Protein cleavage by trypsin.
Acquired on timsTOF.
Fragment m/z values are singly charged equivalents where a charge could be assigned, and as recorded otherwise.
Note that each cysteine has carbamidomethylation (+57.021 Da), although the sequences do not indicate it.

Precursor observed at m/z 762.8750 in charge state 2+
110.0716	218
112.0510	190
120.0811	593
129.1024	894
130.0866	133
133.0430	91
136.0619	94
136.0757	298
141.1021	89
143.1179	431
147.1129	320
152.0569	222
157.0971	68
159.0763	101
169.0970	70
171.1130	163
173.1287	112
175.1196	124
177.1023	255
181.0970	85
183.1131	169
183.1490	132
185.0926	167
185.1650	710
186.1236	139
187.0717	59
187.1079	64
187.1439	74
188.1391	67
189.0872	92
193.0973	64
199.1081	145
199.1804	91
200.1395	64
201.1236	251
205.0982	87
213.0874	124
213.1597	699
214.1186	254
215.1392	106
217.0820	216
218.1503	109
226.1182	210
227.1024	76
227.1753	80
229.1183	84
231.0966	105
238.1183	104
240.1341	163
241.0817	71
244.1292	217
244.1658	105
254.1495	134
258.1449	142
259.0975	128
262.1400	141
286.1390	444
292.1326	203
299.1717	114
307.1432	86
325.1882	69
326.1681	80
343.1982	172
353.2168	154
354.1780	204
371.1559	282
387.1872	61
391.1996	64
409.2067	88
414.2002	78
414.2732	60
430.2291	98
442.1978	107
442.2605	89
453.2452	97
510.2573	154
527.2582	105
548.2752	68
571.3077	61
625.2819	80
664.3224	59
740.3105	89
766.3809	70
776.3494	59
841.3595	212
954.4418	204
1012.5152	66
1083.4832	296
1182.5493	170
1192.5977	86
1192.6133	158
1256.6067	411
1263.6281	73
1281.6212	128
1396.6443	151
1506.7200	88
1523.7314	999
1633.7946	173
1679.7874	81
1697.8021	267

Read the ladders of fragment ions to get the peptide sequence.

Charge 2+ and m/z 762.8750 put the neutral mass of the precursor at 1523.735 Da.

Reading from the C-terminal end, the y series starts at water plus a proton (19.018):
y1 147.1129: +128.0951 = K
y2 262.1400: +115.0271 = D
y3 409.2067: +147.0667 = F
y4 510.2573: +101.0506 = T
y5 625.2819: +115.0246 = D
y6 740.3105: +115.0286 = D
y7 841.3595: +101.0490 = T
y8 954.4418: +113.0823 = L/I
y9 1083.4832: +129.0414 = E
y10 1182.5493: +99.0661 = V
y11 1281.6212: +99.0719 = V
y12 1396.6443: +115.0231 = D
Last y ion to MH+: 128.10 = K

b-ion ladder, read starting at the N-terminus, from a single proton (1.007):
b2 244.1292: +243.1219 = a gap that fits D + K, or R + S (order open)
b3 343.1982: +99.0690 = V
b4 442.2605: +99.0623 = V
b5 571.3077: +129.0472 = E

This spectrum was matched to KDVVELTDDTFDK, which has a computed mass of 1523.736 Da. The masses do not tell L from I, so that choice is not read from the ladders.

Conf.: 99%
Identified fragments: imm. F 120.0811, y1-H2O 129.1024, y1-NH3 130.0866, y1 147.1129, b2-H2O 226.1182, b2-NH3 227.1024, b2 244.1292, y2 262.1400, b3-H2O 325.1882, b3-NH3 326.1681, b3 343.1982, y3-H2O 391.1996, y3 409.2067, a4 414.2732, b4 442.2605, y4 510.2573, b5 571.3077, y5 625.2819, y6 740.3105, y7 841.3595, y8 954.4418, y9 1083.4832, y10 1182.5493, y11 1281.6212, y12 1396.6443